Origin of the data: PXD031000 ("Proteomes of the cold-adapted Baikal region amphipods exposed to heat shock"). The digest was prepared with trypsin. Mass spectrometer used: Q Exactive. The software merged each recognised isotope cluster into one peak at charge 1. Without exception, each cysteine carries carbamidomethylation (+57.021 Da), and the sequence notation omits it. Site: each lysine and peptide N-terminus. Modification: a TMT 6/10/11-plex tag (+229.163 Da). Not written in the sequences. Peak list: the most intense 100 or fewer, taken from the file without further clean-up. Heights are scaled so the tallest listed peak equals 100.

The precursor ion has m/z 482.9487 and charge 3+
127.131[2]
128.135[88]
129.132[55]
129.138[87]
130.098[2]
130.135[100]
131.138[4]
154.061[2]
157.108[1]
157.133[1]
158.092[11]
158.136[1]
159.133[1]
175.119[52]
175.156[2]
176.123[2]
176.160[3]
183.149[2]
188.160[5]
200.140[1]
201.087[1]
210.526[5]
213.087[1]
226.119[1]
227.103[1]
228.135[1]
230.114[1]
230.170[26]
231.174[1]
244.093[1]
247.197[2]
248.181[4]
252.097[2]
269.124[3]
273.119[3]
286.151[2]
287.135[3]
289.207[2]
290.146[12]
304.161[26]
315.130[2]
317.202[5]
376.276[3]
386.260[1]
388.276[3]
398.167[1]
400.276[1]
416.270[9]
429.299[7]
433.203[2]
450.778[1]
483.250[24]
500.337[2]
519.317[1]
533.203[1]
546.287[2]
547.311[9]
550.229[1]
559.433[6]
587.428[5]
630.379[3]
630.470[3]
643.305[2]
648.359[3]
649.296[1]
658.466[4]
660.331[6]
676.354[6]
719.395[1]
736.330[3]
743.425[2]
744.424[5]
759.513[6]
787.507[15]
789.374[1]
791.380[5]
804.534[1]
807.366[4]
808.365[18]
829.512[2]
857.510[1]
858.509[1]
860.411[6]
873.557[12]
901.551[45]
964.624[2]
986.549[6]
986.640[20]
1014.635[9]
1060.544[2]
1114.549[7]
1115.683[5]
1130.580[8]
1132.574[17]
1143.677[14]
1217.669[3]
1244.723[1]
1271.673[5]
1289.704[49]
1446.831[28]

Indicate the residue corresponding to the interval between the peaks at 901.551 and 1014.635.
The gap equals 113.084 and corresponds to leucine or isoleucine (L/I), which has a residue mass of 113.084.

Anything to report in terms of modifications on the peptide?
No, none.

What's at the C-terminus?
R, that is, arginine.

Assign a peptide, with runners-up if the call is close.
KAENIEER (0.99)

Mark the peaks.
reporter ion (127.131); reporter ion (128.135); reporter ion (129.132); reporter ion (129.138); reporter ion (130.135); reporter ion (131.138); y1-H2O (157.108); y1-NH3 (158.092); y1 (175.119); y1 iso1 (176.123); tag ion (230.170); tag ion iso1 (231.174); y2-H2O (286.151); y2-NH3 (287.135); y2 (304.161); internal AEN (315.130); y3 (433.203); y4 (546.287); a1 (559.433); b1 (587.428); a2 (630.470); y5-NH3 (643.305); b2 (658.466); y5 (660.331); a3 (759.513); b3 (787.507); y6 (789.374); y7 (860.411); a4 (873.557); b4 (901.551); a5 (986.640); b5 (1014.635); a6 (1115.683); b6 (1143.677); prec (1446.831)